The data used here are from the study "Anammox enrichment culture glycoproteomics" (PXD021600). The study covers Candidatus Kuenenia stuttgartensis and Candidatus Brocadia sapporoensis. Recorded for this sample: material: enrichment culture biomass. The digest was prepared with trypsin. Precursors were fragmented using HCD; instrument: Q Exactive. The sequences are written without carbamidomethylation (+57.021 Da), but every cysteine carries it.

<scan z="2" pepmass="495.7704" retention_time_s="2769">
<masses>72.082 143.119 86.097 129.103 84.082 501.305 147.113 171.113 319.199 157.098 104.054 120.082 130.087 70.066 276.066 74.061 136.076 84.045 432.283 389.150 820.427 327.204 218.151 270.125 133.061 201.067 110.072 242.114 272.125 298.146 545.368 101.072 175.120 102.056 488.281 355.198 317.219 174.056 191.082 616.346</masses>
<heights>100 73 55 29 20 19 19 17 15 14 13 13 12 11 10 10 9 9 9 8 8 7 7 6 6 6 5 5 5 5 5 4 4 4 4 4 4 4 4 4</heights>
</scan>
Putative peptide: GLDCIITAK (0.99)
PTMs: only the fixed ones | Formula: C42H75N11O14S | Bonds covered: 6 of 8 | From protein: cysteine synthase (cysK, Q1Q2R6) | Position in protein: 26-34 | Taxon: Kuenenia stuttgartiensis | Measured neutral mass: 989.526 Da
Assigned peaks: 74.06 -> imm(T) | 84.08 -> imm(K-NH3) | 86.10 -> imm(L/I) | 129.10 -> y1-H2O | 130.09 -> y1-NH3 | 143.12 -> a2 | 147.11 -> y1 | 171.11 -> b2 | 218.15 -> y2 | 319.20 -> y3 | 389.15 -> int. LDC | 432.28 -> y4 | 545.37 -> y5 | 820.43 -> y7